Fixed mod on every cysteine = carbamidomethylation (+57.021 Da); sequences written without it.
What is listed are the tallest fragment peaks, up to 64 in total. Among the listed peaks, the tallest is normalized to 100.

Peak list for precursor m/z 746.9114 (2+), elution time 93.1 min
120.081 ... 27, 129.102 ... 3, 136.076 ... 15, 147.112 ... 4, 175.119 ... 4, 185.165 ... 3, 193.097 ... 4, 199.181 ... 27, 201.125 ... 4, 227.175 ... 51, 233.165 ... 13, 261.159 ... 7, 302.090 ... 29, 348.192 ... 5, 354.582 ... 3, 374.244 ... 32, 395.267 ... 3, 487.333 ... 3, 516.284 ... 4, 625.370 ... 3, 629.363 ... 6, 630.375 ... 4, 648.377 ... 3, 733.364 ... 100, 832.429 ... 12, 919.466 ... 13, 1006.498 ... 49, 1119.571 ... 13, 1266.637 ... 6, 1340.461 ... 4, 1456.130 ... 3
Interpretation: LLFISSVPGGSYPR, 99%
Modifications: none | Formula: C70H109N17O19 | Mass error: -0.2 ppm | Share of listed intensity explained: 83% | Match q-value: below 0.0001 | Measured neutral mass: 1491.808 Da | Order not shown by the fragments: P8-P13
Peak assignments:
175.119 y1 +R
733.364 y7
832.429 y8 +V
919.466 y9 +S
1006.498 y10 +S
1119.571 y11 +I
1266.637 y12 +F
227.175 b2 +LL
374.244 b3 +F
487.333 b4 +I
199.181 a2
201.125 internal IS
233.165 internal LF-CO
261.159 internal LF
348.192 internal FIS
120.081 F immonium
136.076 Y immonium

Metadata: Conditions of this sample: organism: Liquorilactobacillus hordei; strain: TMW 1.1822; material: whole culture cells; treatment: none (single culture); time: 10 hour; medium: water kefir medium. Digestion enzyme: trypsin. Spectra were recorded on Q Exactive HF using HCD fragmentation.